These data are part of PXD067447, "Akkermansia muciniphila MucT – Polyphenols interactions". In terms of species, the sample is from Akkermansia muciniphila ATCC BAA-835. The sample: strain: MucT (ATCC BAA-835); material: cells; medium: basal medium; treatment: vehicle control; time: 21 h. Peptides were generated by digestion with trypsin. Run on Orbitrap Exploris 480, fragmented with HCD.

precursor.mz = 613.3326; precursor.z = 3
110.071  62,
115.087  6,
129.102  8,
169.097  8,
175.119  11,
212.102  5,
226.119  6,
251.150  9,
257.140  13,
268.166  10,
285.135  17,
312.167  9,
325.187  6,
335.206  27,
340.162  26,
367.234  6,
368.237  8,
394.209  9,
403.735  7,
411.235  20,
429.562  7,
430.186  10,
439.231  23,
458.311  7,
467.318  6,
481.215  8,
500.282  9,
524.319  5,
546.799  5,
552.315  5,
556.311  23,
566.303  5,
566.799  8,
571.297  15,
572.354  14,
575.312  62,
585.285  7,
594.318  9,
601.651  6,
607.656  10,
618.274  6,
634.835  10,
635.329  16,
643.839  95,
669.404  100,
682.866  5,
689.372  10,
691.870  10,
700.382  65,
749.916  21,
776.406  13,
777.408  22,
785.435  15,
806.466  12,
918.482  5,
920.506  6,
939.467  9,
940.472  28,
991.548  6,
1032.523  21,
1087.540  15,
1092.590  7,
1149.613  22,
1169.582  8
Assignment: GGGPAVIHGTANHPNLVAR, 99%
Modifications: none; Formula: C79H128N28O23; Calculated mass: 1836.9707 Da; Share of listed intensity explained: 77%; Cleavages seen: 14 of 18; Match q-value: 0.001; From protein: Peptidase M42 family protein (Amuc_0537, B2UP05); Precursor neutral mass: 1836.976 Da; Cleavage: one end was not made by the enzyme; Stretches of unproven order: L16-A18
Ions assigned: {"immonium H": 110.071, "internal PA": 169.097, "y1": 175.119, "internal PN": 212.102, "internal GPA": 226.119, "internal IH": 251.150, "internal PAV": 268.166, "a5": 312.167, "internal PNL": 325.187, "y6++": 335.206, "b5": 340.162, "y7++": 403.735, "a6": 411.235, "b6": 439.231, "y4": 458.311, "a7": 524.319, "y10++": 546.799, "b7": 552.315, "y16+++": 556.311, "y11-H2O++": 566.303, "y11-NH3++": 566.799, "y5": 572.354, "y11++": 575.312, "precursor-NH3+++": 607.656, "y12-H2O++": 634.835, "y12-NH3++": 635.329, "y12++": 643.839, "y6": 669.404, "b8": 689.372, "y13-NH3++": 691.870, "y13++": 700.382, "y14++": 749.916, "y15++": 785.435, "y7": 806.466, "b11": 918.482, "y8": 920.506, "y9": 991.548, "b12": 1032.523, "y10": 1092.590, "y11": 1149.613, "b13": 1169.582}